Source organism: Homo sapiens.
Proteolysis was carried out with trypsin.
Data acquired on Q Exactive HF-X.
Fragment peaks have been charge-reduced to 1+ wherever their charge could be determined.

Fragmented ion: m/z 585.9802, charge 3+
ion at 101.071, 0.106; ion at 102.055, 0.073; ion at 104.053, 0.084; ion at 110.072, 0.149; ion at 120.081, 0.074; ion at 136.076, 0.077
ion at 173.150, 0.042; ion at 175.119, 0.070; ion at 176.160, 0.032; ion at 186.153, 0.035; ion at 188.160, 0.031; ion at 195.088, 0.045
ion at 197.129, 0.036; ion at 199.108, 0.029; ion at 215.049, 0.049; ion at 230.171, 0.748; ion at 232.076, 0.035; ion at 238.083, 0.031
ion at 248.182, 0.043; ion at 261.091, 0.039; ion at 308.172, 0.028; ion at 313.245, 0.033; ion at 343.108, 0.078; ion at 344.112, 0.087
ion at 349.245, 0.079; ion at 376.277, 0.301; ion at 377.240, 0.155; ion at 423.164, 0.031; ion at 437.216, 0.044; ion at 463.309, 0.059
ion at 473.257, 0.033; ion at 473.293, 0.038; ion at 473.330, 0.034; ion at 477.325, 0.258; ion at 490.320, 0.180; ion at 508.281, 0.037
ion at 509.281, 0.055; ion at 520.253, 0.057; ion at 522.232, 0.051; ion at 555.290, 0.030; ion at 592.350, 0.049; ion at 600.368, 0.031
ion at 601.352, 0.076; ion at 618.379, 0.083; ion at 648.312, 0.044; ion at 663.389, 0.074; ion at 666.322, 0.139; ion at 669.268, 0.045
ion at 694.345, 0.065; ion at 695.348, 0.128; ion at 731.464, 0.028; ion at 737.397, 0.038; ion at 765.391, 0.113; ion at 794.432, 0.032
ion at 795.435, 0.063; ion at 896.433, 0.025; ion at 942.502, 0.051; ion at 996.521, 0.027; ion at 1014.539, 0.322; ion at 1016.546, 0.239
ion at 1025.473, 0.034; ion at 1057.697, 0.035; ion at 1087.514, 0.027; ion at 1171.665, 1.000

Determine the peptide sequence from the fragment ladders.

Precursor m/z 585.9802, charge 3+, neutral mass 1754.919 Da.

y series | from C-terminus | start H2O + H+ (19.018):
y1 376.277: +357.259 = K(+229.16)
y2 490.320: +114.043 = N
y3 618.379: +128.059 = Q
y4 731.464: +113.085 = L/I
Subtract the last y ion from the whole peptide (MH+): 1024.46 = an open gap

b ions in order from the N-terminus, measured from a proton (1.007):
b2 195.088: +194.081 = tentatively G + H, order unknown
b3 308.172: +113.084 = L/I
b4 437.216: +129.044 = E
b6 666.322: +229.106 = tentatively Q + T, order unknown
b7 765.391: +99.069 = V
b8 896.433: +131.042 = M
b9 1025.473: +129.040 = E

These singly charged ions give only part of the sequence: [194.081 Da]LE[229.106 Da]VMELQNK(tmt). Each L may be isoleucine.

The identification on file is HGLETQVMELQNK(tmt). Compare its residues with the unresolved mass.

194.081: HG, 194.080 by calculation
229.106: TQ, 229.106 by calculation
The peptide's calculated mass is 1754.919 Da.

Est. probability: 99%
Marked peaks: Q immonium at 101.071, E immonium at 102.055, M immonium at 104.053, H immonium at 110.072, b2 at 195.088, tag ion at 230.171, b3 at 308.172, y1 at 376.277, b4 at 437.216, y2-NH3 at 473.293, y2 at 490.320, b5-H2O at 520.253, y3-H2O at 600.368, y3-NH3 at 601.352, y3 at 618.379, b6-H2O at 648.312, b6 at 666.322, y4 at 731.464, a7 at 737.397, b7 at 765.391, b8 at 896.433, b9 at 1025.473